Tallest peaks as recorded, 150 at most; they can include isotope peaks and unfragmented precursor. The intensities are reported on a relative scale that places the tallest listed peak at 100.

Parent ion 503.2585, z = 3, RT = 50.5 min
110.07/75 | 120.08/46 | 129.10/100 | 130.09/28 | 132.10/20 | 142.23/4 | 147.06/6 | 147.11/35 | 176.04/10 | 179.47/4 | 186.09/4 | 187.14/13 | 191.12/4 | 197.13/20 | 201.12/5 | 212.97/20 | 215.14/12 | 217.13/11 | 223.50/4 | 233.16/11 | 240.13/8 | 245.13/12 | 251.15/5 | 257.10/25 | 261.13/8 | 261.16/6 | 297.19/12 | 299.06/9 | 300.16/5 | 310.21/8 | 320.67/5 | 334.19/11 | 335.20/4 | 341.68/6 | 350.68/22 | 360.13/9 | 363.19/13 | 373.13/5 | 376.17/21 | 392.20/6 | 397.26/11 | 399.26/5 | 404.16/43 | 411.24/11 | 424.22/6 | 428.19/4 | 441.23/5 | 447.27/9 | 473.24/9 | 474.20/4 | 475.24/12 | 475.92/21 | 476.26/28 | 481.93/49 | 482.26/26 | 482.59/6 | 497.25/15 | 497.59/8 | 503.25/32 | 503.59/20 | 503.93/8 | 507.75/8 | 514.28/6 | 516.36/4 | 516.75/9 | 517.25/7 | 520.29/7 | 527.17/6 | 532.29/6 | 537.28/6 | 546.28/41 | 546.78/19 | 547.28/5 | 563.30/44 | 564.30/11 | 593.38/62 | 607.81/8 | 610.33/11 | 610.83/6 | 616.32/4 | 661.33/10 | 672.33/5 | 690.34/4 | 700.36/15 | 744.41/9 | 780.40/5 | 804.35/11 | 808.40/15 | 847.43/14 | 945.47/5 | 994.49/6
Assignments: 147.11 is y1 +K; 363.19 is y3 +SE; 563.30 is y5 +SL; 700.36 is y6 +H; 350.68 is y6++; 847.43 is y7 +F; 424.22 is y7++; 994.49 is y8 +F; 546.28 is y9++ +P; 610.33 is y10++ +K; 176.04 is b1 +[Formyl]-M[Oxidation]; 661.33 is b5; 808.40 is b6 +F; 945.47 is b7 +H; 473.24 is b7++; 516.75 is b8++ +S; 129.10 is y1-H2O; 130.09 is y1-NH3; 341.68 is y6-H2O++; 537.28 is y9-H2O++; 744.41 is b6-CH4SO; 507.75 is b8-H2O++; 564.30 is b9-H2O++; 607.81 is b10-H2O++; 672.33 is b11-H2O++; 261.13 is a2; 481.93 is p-CH4SO+++; 497.25 is p-H2O+++; 201.12 is int SL; 217.13 is int PF-CO; 245.13 is int PF; 392.20 is int PFF; 520.29 is int KPFF; 110.07 is imm. H; 120.08 is imm. F; 482.26 is p-CH4SO+++ 13C; 482.59 is p-CH4SO+++ 13C2; 497.59 is p-H2O+++ 13C; 517.25 is b8++ 13C; 546.78 is y9++ 13C; 547.28 is y9++ 13C2; 610.83 is y10++ 13C
Peptide call: [Formyl]-M[Oxidation]IKPFFHSLSEK (confidence 0.85)
Precursor error: -0.3 ppm; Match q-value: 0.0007; Precursor neutral mass: 1506.754 Da; Stretches of unproven order: S10-E11

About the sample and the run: Biological source: Bos taurus. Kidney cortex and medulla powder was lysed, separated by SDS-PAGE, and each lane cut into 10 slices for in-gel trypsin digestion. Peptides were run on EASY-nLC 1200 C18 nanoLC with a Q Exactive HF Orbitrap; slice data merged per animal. Sample conditions: strain: German Holstein; material: kidney cortex and medulla; medium: total mixed ration, 15% crude protein. enzyme=trypsin. Measurements were performed with Q Exactive HF as the instrument.